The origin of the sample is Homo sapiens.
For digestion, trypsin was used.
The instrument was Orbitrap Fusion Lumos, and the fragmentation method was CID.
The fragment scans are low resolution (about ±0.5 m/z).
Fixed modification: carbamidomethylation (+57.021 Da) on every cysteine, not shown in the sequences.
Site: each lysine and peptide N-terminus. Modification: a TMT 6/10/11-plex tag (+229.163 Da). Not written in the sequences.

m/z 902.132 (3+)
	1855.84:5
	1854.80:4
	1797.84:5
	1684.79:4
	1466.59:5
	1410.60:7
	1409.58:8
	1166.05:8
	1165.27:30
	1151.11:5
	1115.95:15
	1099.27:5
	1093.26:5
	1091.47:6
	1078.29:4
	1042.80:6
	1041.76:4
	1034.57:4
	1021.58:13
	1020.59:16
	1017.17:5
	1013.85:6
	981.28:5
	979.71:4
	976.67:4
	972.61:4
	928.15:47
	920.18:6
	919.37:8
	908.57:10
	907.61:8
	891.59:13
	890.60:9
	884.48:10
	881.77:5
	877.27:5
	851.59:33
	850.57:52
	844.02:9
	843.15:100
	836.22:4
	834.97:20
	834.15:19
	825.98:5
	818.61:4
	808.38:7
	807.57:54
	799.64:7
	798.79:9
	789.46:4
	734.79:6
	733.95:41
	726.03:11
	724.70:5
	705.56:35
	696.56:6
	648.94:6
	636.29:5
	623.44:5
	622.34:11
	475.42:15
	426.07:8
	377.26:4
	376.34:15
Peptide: FCVSDTENNLGFALGPMFVK
Match confidence: 99%
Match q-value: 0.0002
From protein: Endothelin-converting enzyme 1 (ECE1, P42892)
Order taken from the database: F1-V3, S4-L10
Ion assignments:
m/z 376.34: y1
m/z 475.42: y2
m/z 622.34: y3
m/z 623.44: y3 isotope
m/z 636.29: b3
m/z 733.95: b11^2+
m/z 807.57: b12^2+
m/z 834.15: b13-H2O^2+
m/z 843.15: b13^2+
m/z 850.57: y5
m/z 851.59: y5 isotope
m/z 890.60: y6-NH3 or b14-H2O^2+
m/z 907.61: y6
m/z 928.15: b15^2+
m/z 976.67: b16^2+
m/z 1020.59: y7
m/z 1021.58: y7 isotope
m/z 1115.95: b18^2+
m/z 1165.27: b19^2+
m/z 1409.58: b10
m/z 1410.60: b10 isotope
m/z 1466.59: b11
m/z 1684.79: b13
m/z 1797.84: b14
m/z 1854.80: b15
m/z 1855.84: b15 isotope